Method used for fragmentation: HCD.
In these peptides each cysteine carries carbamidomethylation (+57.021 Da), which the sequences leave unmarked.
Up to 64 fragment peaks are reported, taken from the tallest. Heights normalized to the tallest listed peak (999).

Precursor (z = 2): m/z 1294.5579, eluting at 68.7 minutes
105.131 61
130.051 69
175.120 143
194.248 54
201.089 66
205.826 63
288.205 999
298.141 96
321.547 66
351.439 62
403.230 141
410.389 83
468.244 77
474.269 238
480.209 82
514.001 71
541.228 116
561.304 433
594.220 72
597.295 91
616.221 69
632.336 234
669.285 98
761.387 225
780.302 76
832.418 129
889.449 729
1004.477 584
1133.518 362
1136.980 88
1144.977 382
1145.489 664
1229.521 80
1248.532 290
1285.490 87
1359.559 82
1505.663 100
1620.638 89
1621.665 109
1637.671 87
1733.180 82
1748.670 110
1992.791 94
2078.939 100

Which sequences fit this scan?
VAEPAENEQDEQDEN(+0.98)GAEASADLR - confident, 99%

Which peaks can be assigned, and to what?
y1 175.120; AE internal 201.089; y2 288.205; AEP internal 298.141; y3 403.230; b5 468.244; y4 474.269; PAENE internal 541.228; y5 561.304; b6 597.295; y6 632.336; PAENEQ internal 669.285; y7 761.387; y8 832.418; y9 889.449; y10 1004.477; y11 1133.518; y21++ 1144.977; y12 1248.532; y13-NH3 1359.559; y14 1505.663; y15 1620.638

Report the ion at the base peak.
The ion observed at m/z 288.205 is y2. It represents the last 2 residues (LR), charge 1+.

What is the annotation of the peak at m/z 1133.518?
It is y11 at m/z 1133.518: the last 11 residues (ENGAEASADLR), charge 1+.

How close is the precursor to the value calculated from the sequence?
The theoretical value, m/z 1294.5470, yields a relative error of +8.4 ppm.

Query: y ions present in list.
y1, y2, y3, y4, y5, y6, y7, y8, y9, y10, y11, y12, y14, y15 and y21.